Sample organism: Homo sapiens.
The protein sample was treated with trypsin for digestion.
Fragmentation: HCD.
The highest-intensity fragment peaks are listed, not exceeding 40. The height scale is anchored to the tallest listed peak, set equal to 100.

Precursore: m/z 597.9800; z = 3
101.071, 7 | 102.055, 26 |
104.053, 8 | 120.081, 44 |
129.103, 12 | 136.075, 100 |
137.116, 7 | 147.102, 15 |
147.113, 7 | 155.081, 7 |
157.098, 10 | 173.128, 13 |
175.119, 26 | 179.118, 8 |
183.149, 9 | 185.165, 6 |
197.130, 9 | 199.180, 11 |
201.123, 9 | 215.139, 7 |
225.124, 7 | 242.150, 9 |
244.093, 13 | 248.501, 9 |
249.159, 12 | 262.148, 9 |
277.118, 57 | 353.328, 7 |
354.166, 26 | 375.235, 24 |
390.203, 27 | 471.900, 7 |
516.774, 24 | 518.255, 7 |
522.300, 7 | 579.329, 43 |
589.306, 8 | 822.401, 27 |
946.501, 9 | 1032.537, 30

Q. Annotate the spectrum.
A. 101.071 immonium Q; 102.055 immonium E; 120.081 immonium F; 136.075 immonium Y; 173.128 int. LS-CO; 175.119 y(1); 179.118 y(3)-H2O++; 201.123 int. LS; 242.150 int. IQ; 244.093 int. NE; 262.148 y(2); 277.118 b(2); 375.235 y(3); 390.203 b(3); 516.774 y(9)++; 518.255 b(4); 522.300 y(4); 579.329 y(5); 822.401 y(7); 1032.537 y(9)

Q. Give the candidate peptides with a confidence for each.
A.
  (+42.01)-AYIQLEPLNEGFLSR (confidence 99%)